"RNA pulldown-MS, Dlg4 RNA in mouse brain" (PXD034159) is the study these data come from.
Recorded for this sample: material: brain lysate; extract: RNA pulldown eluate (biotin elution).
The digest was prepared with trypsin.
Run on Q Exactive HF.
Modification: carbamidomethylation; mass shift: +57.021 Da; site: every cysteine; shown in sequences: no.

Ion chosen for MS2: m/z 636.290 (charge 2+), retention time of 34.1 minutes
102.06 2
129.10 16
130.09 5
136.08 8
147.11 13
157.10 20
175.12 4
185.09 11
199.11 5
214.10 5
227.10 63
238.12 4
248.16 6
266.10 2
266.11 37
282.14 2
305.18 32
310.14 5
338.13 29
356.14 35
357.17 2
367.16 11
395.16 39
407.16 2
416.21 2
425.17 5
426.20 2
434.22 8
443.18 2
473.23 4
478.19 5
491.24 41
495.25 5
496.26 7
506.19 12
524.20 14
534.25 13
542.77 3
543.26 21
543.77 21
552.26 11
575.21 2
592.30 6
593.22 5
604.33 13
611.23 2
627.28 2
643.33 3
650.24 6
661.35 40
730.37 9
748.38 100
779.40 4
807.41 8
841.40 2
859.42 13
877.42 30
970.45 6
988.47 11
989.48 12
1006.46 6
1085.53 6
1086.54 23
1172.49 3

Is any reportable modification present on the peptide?
Yes, it has cyclisation to pyroglutamate on the N-terminus.

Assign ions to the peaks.
y1 +K = 147.11 | y2 +T = 248.16 | y3 +G = 305.18 | y4 +E = 434.22 | y5 +G = 491.24 | y6 +L = 604.33 | y7 +G = 661.35 | y8 +S = 748.38 | y9 +E = 877.42 | y10 +E = 1006.46 | y11^2 +P = 552.26 | b3 +[Gln->pyro-Glu]-QGP = 266.11 | b4 +E = 395.16 | b5 +E = 524.20 | b6 +S = 611.23 | y1-H2O = 129.10 | y1-NH3 = 130.09 | y4-H2O = 416.21 | y5-H2O = 473.23 | y7-H2O = 643.33 | y8-H2O = 730.37 | y9-H2O = 859.42 | y11-H2O^2 = 543.26 | b5-H2O = 506.19 | b6-H2O = 593.22 | b7-H2O = 650.24 | a3 = 238.12 | a4 = 367.16 | p-H2O^2 = 627.28 | PE-CO internal = 199.11 | PE internal = 227.10 | PEE-H2O internal = 338.13 | PEE internal = 356.14 | GLGE internal = 357.17 | PEES internal = 443.18 | Imm-E = 102.06

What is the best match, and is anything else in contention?
[Gln->pyro-Glu]-QGPEESGLGEGTK
Confidence in the match: high, 99%

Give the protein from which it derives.
Unconventional myosin-XVIIIa (Myo18a, Q9JMH9), residues 731 to 743.

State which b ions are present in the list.
b3, b4, b5 and b6.

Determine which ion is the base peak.
m/z 748.38 is labelled y8, which refers to the last 8 residues (SGLGEGTK), charge 1+.

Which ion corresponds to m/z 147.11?
m/z 147.11 is due to y1, that is, the last residue (K), charge 1+.